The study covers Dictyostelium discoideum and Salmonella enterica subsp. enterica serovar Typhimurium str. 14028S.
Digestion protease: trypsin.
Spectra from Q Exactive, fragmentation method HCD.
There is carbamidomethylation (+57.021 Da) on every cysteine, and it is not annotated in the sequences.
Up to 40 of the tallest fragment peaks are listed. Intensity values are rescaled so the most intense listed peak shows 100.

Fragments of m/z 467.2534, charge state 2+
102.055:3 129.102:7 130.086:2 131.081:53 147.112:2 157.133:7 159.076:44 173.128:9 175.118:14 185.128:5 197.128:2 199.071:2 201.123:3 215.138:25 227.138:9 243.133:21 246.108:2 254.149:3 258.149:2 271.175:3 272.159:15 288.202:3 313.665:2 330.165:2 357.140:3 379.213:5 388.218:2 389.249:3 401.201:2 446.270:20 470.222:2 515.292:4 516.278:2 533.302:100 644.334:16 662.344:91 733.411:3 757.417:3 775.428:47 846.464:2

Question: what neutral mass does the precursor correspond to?
932.492 Da, calculated as (m/z − 1.00728) × 2.

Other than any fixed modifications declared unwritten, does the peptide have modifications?
None.

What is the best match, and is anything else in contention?
SALESGTIR (prob. 0.99)

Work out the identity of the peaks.
y1+ 175.118
y2+ 288.202
y3+ 389.249
y4+ 446.270
y5+ 533.302
y6+ 662.344
y7+ 775.428
y7++ 388.218
y8+ 846.464
b2+ 159.076
b3+ 272.159
b4+ 401.201
y2-NH3+ 271.175
y5-H2O+ 515.292
y5-NH3+ 516.278
y5-H2O++ 258.149
y6-H2O+ 644.334
y7-H2O+ 757.417
y7-H2O++ 379.213
b3-H2O+ 254.149
b5-H2O+ 470.222
a2+ 131.081
internal AL-CO 157.133
internal AL 185.128
internal TI-H2O 197.128
internal TI 215.138
internal LE 243.133
internal SGT 246.108
internal LES 330.165
imm E 102.055

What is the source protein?
Aldehyde dehydrogenase (DDB_G0276305, Q551V0, Dictyostelium discoideum), residues 600 to 608.

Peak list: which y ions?
y1, y2, y3, y4, y5, y6, y7 and y8.